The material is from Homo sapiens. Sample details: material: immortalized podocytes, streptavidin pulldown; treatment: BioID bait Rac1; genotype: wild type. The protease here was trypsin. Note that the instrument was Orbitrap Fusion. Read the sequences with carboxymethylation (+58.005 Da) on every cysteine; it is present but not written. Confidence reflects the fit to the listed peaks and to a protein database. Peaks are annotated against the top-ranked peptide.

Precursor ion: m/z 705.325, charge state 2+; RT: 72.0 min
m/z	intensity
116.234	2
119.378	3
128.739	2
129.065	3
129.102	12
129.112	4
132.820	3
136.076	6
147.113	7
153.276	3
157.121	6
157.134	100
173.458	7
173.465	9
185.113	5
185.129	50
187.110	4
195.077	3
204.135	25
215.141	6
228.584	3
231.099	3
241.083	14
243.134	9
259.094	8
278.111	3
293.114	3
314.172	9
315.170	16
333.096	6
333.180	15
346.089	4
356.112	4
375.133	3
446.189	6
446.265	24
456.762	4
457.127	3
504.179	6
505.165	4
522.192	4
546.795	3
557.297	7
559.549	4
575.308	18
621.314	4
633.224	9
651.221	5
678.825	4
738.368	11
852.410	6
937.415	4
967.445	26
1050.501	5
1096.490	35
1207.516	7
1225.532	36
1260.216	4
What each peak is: y(1) (147.11), y(2) (204.14), y(3) (333.18), y(4) (446.27), y(5) (575.31), y(6) (738.37), y(7) (852.41), y(8) (967.45), y(9) (1096.49), y(10) (1225.53), b(2) (185.13), b(3) (314.17), y(1)-H2O (129.10), y(2)-NH3 (187.11), y(3)-H2O (315.17), y(5)-H2O (557.30), y(10)-H2O (1207.52), a(2) (157.13), int(LE-CO) (215.14), int(EE-CO) (231.10), int(EE-H2O) (241.08), int(LE) (243.13), int(EE) (259.09), int(YE) (293.11), imm Y (136.08)
Shortlist:
#1 ALEES[Formyl]NYELEGK	very likely, 90%
Modifications: formylation on S5; Elemental formula: C60H92N14O25; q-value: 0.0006; Measured neutral mass: 1408.635 Da